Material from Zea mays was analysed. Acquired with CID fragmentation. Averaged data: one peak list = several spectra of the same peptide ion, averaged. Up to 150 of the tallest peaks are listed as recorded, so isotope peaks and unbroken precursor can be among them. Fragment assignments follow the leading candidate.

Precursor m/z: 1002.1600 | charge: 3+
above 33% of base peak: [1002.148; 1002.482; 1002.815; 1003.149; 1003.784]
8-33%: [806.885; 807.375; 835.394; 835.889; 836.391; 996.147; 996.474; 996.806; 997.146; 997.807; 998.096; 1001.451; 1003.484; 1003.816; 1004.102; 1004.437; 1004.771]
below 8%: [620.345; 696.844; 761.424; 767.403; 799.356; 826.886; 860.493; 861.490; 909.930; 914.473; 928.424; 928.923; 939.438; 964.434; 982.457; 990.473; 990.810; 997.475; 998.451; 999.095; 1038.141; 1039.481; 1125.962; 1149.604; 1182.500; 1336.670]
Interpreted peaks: 620.35 [y5], 767.40 [y6], 914.47 [y7], 806.89 [y14++], 835.39 [y15++], 928.42 [y17++], 761.42 [b8], 860.49 [b9], 1149.60 [b12], 696.84 [b15++], 909.93 [b19++], 826.89 [y15-NH3++], 996.15 [prec-H2O+++], 1002.15 [prec+++], 807.38 [y14++ 13C], 835.89 [y15++ 13C], 836.39 [y15++ 13C2], 861.49 [b9 13C], 996.47 [prec-H2O+++ 13C], 996.81 [prec-H2O+++ 13C2], 997.15 [prec-H2O+++ 13C3], 1002.48 [prec+++ 13C], 1002.82 [prec+++ 13C2], 1003.15 [prec+++ 13C3]
Best candidate: LVHTGPGVVSMAN[+0.9840]AGPNTNGSQFFIC[+57.0215]TVK (weak); alternatively LVHTGPGVVSMANAGPNTN[+0.9840]GSQFFIC[+57.0215]TVK (very weak); alternatively LVHTGPGVVSMANAGPN[+0.9840]TNGSQFFIC[+57.0215]TVK (very weak)
Positional isomers that this scan does not fully resolve.